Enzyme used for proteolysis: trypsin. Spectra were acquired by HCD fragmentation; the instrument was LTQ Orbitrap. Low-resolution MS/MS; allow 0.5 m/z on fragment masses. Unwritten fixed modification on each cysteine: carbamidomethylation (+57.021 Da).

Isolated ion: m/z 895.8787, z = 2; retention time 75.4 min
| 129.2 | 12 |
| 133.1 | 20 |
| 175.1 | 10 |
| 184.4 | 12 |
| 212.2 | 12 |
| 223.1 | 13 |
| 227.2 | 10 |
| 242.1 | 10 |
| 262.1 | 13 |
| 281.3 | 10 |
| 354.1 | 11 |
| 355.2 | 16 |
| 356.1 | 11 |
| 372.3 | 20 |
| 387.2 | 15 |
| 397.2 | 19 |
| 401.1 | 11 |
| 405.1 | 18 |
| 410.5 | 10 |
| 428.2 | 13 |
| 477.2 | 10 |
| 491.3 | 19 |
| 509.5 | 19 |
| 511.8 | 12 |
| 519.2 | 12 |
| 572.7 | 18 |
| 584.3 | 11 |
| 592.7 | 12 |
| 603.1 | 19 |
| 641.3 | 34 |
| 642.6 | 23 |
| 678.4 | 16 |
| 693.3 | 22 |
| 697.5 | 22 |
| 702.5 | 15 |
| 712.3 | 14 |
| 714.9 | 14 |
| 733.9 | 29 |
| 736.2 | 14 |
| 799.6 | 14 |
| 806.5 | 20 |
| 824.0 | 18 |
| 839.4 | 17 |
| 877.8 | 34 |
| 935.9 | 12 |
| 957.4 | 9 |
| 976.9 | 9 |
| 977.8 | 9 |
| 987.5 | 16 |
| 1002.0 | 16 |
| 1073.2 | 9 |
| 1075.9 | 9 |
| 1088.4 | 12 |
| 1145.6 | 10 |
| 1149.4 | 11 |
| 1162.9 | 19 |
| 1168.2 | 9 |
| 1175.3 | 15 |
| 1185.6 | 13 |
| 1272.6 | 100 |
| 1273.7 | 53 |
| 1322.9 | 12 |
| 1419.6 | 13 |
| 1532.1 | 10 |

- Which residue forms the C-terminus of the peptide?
  That is lysine (K).

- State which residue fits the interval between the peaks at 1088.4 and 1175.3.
  That is a gap of 86.9, so it matches serine (S) (residue mass 87.0).

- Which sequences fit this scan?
  - NPCFPSDCTAPFSYK (99%)

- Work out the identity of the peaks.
  y3 (397.2), y5 (641.3), y6 (712.3), y9 (1088.4), y10 (1175.3), y11 (1272.6), y12 (1419.6), b2 (212.2), b3 (372.3), b4 (519.2), y1-H2O (129.2), b3-H2O (354.1), b3-NH3 (355.2), a4 (491.3), y11 13C (1273.7)